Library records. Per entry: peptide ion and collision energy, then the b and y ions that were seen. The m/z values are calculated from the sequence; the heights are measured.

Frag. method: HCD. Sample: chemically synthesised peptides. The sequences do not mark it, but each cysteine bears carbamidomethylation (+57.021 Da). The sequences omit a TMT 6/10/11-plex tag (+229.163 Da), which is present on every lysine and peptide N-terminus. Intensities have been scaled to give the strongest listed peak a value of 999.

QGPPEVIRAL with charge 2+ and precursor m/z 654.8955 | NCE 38
132.102 80 y1
203.139 90 y2
358.229 999 b1
359.240 240 y3
399.248 20 y7^2
415.250 759 b2
447.774 30 y8^2
472.324 70 y4
512.303 120 b3
553.830 509 b8^2
571.393 320 y5
589.348 100 b9^2
700.435 20 y6
738.398 889 b5
797.488 120 y7
837.467 589 b6
894.541 330 y8
950.551 160 b7
951.562 769 y9

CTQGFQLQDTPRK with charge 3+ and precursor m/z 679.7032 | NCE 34
315.218 143 y3^2
365.742 999 y4^2
376.276 143 y1
390.201 214 b1
491.249 71 b2
619.307 143 b3
676.329 214 b4
709.901 143 y10^2
730.477 71 y4
823.397 143 b5
824.454 214 y12^2
951.456 143 b6
1307.625 71 b9

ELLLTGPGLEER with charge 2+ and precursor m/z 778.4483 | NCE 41
175.119 599 y1
304.162 470 y2
359.213 999 b1
379.196 20 y7^2
433.204 40 y3
472.297 829 b2
546.288 30 y4
585.381 809 b3
603.310 30 y5
698.465 360 b4
700.362 150 y6
757.384 220 y7
799.513 160 b5
856.534 190 b6
858.432 220 y8
971.516 200 y9
1010.608 100 b8
1084.600 150 y10
1123.692 10 b9
1197.684 170 y11
1252.735 10 b10

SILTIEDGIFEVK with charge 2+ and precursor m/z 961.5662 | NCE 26
317.202 190 b1
376.276 649 y1
430.286 260 b2
475.344 370 y2
543.370 480 b3
604.387 110 y3
644.418 280 b4
751.455 380 y4
757.502 310 b5
886.545 250 b6
921.561 999 y6
1001.572 829 b7
1036.588 170 y7
1165.630 300 y8
1278.714 110 y9
1379.762 150 y10
1447.788 130 b11

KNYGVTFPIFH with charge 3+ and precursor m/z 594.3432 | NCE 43
156.077 999 y1
257.145 40 y4^2
294.218 20 b1^2
303.145 160 y2
351.239 50 b2^2
432.771 80 b3^2
461.282 390 b4^2
510.816 440 b5^2
513.282 10 y4
561.340 649 b6^2
587.428 40 b1
634.874 100 b7^2
701.471 20 b2
864.534 20 b3
921.556 50 b4
1020.624 30 b5
1121.672 40 b6
1268.740 10 b7

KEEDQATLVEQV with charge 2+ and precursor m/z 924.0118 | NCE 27
246.145 143 y2
375.187 78 y3
474.256 39 y4
580.322 91 b6^2
587.340 13 y5
587.428 13 b1
630.845 402 b7^2
687.387 921 b8^2
688.388 26 y6
716.471 13 b2
736.922 999 b9^2
801.443 804 b10^2
845.513 26 b3
865.472 480 b11^2
887.483 13 y8
960.540 78 b4
1088.599 26 b5
1159.636 52 b6
1260.684 39 b7
1373.768 52 b8
1472.836 65 b9
1601.879 26 b10